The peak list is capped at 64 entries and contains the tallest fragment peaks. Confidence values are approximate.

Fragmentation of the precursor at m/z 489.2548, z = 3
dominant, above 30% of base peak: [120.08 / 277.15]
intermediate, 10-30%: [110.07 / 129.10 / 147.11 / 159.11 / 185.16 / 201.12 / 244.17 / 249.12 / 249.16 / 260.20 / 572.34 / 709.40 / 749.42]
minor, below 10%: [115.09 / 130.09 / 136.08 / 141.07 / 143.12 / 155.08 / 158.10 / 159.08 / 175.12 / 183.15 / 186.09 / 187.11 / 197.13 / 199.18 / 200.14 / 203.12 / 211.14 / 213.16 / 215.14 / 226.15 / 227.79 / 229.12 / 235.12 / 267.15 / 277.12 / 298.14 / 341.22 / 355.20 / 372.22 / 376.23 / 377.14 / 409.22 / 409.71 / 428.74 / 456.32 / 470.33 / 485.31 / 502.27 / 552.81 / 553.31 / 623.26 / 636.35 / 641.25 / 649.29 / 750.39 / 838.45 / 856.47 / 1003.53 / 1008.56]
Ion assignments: y1 at 147.11, y2 at 244.17, y4 at 372.22, y6 at 572.34, y7 at 709.40, y7++ at 355.20, y8 at 856.47, y8++ at 428.74, y9 at 1003.53, y9++ at 502.27, b2 at 277.12, y1-H2O at 129.10, y1-NH3 at 130.09, y2-H2O at 226.15, a2 at 249.12, int(GP) at 155.08, int(SV-CO) at 159.11, int(SV) at 187.11, int(SL) at 201.12, int(HSLA) at 409.22, immonium H at 110.07, immonium F at 120.08
Interpretation: FESVFFHSLAGPK, 0.99
Mods: none
Theoretical neutral mass: 1464.7402 Da
Mass error: +1.6 ppm
Intensity explained: 53%
Source protein: Serum response factor-binding protein 1 (Srfbp1, Q9CZ91)
Taxon: Mus musculus
Residues the ladder does not order: F1-E2, S3-V4, S8-L9, A10-G11

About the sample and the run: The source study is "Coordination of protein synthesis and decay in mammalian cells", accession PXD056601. The origin of the sample is Mus musculus. Proteins were subjected to digestion with trypsin. Instrument = Orbitrap Exploris 480; fragmentation = HCD.